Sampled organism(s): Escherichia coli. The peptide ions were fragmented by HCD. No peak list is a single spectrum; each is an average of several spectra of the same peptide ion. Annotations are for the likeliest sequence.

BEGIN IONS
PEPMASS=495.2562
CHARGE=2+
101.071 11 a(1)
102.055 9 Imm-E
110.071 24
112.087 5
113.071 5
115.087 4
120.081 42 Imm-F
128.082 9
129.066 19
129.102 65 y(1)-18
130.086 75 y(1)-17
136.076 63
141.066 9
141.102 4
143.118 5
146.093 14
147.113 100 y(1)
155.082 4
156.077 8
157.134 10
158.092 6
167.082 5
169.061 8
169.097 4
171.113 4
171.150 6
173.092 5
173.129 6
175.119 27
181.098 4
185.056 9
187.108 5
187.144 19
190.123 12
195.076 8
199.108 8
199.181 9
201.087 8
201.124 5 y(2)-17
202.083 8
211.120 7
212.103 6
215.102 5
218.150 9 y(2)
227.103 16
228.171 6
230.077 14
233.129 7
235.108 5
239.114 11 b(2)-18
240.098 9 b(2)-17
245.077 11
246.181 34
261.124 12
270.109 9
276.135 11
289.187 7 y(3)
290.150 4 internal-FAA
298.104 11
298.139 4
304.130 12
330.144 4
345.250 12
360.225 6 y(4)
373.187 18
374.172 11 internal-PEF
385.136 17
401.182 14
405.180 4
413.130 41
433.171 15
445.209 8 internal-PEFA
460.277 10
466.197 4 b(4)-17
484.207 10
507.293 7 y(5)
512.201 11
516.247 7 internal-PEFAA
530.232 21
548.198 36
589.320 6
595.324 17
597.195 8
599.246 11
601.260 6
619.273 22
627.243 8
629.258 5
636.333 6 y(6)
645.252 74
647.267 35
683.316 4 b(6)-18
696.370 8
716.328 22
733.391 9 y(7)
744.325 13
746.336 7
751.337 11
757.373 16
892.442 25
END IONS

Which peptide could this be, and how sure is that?
QQPEFAAAK
Confidence: 0.99